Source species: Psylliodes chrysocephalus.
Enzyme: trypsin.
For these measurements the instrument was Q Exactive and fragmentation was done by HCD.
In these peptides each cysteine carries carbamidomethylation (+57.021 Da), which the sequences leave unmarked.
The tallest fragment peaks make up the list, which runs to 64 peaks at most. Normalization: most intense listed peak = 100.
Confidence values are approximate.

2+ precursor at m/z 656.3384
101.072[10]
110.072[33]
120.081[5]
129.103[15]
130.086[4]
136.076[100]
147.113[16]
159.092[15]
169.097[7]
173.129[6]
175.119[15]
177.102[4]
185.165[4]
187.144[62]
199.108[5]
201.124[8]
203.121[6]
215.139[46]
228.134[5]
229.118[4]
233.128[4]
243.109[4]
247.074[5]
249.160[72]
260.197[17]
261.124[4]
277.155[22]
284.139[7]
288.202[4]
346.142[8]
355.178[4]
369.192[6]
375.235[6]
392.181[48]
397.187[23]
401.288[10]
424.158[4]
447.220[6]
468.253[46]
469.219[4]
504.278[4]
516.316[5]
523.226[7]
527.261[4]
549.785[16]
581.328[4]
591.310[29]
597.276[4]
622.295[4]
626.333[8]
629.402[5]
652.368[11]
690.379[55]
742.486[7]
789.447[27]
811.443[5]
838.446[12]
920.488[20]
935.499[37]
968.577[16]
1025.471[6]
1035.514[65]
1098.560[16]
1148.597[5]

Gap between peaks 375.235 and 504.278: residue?
Difference 129.043, in line with glutamate (E) (residue mass 129.043).

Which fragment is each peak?
immonium Y (136.076), int(SL-CO) (173.129), y1 (175.119), int(SL) (201.124), int(LD) (229.118), int(DM) (247.074), a2 (249.160), b2 (277.155), y2 (288.202), int(DMV) (346.142), y3 (375.235), b3 (392.181), y4 (504.278), b4 (523.226), y5 (591.310), b5 (622.295), y6 (690.379), y7 (789.447), y8 (920.488), y9 (1035.514), y10 (1148.597)

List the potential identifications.
YLDMVVSESLR
Confidence in the match: 0.90